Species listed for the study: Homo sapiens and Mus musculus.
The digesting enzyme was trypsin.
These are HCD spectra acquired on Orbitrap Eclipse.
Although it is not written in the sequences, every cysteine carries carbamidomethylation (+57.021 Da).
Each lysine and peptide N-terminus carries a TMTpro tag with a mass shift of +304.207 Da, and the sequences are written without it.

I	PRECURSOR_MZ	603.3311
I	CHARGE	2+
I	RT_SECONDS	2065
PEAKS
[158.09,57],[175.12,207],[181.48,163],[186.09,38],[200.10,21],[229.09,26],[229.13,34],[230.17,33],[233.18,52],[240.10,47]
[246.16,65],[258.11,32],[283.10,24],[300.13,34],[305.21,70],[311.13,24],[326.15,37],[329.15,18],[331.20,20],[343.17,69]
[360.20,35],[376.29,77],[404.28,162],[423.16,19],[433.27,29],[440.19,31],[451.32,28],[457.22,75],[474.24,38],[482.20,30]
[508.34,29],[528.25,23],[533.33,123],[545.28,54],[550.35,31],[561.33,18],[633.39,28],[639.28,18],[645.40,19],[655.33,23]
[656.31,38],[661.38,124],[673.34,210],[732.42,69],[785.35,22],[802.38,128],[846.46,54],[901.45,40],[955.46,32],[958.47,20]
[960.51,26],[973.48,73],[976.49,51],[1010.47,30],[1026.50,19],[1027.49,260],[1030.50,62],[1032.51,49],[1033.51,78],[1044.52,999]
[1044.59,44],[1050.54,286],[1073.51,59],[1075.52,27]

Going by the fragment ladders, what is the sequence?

Precursor: m/z 603.3311; charge: 2+; neutral mass: 1204.648 Da.

Series: y; read from: C-terminus; start: water plus a proton (19.018):
y1 175.12: +156.10 = R
y2 246.16: +71.04 = A
y3 360.20: +114.04 = N
y4 474.24: +114.04 = N
y5 545.28: +71.04 = A
y6 673.34: +128.06 = Q
y7 802.38: +129.04 = E
Whole peptide (MH+) minus the last y ion: 403.27 = V with the terminal +304.21

From the N-terminus, the b series, with one proton (1.007) as its origin:
b1 404.28: +403.27 = V with the terminal +304.21
b2 533.33: +129.05 = E
b3 661.38: +128.05 = Q
b4 732.42: +71.04 = A
b5 846.46: +114.04 = N
b6 960.51: +114.05 = N
Difference between MH+ less water and the last b ion: 227.13 = possibly A + R, or L/I + N, or Q + V (order not shown)

For the matched peptide, VEQANNAR, the calculated mass is 1204.648 Da.

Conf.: 99%
Matched peaks:
175.12	y1
246.16	y2
360.20	y3
474.24	y4
545.28	y5
673.34	y6
802.38	y7
404.28	b1
533.33	b2
661.38	b3
732.42	b4
846.46	b5
960.51	b6
158.09	y1-NH3
229.13	y2-NH3
343.17	y3-NH3
457.22	y4-NH3
528.25	y5-NH3
656.31	y6-NH3
785.35	y7-NH3
376.29	a1
633.39	a3
300.13	int(ANN)
311.13	int(EQA-H2O)
329.15	int(EQA)
305.21	intact tag